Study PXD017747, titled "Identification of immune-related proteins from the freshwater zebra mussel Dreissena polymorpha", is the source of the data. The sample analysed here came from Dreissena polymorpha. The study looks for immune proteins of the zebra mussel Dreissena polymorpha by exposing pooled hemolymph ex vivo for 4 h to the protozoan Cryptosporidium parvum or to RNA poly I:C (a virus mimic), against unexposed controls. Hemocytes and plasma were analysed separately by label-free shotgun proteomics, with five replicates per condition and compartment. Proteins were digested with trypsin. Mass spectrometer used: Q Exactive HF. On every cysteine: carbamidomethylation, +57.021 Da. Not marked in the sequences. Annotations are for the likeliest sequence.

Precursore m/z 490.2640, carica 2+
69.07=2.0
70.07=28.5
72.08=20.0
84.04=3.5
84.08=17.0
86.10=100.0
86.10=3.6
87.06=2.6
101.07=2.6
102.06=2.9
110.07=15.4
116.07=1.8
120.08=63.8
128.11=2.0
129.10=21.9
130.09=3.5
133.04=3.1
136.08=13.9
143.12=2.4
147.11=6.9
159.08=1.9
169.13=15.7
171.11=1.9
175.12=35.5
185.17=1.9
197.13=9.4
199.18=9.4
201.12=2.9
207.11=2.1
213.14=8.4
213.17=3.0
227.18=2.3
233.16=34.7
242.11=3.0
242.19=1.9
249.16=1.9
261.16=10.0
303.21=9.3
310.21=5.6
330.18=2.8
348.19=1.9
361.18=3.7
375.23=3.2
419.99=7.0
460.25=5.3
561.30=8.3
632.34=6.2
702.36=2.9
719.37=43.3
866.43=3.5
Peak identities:
* 175.12 = y_1
* 361.18 = y_3
* 460.25 = y_4
* 561.30 = y_5
* 632.34 = y_6
* 719.37 = y_7
* 866.43 = y_8
* 261.16 = b_2
* 348.19 = b_3
* 330.18 = b_3-H2O
* 233.16 = a_2
* 143.12 = internal VA-CO
* 159.08 = internal SA
* 171.11 = internal VA
* 201.12 = internal TV
* 72.08 = imm. V
* 86.10 = imm. L/I
* 120.08 = imm. F
Best match: LFSATVADR, high, 99%
Mods: none
Explained intensity: 61%
Bonds covered: 7 of 8
Protein match: Sema domain-containing protein (DPMN_116487, A0A9D4KPX3)
Location: 91-99
Residues the ladder does not order: A7-D8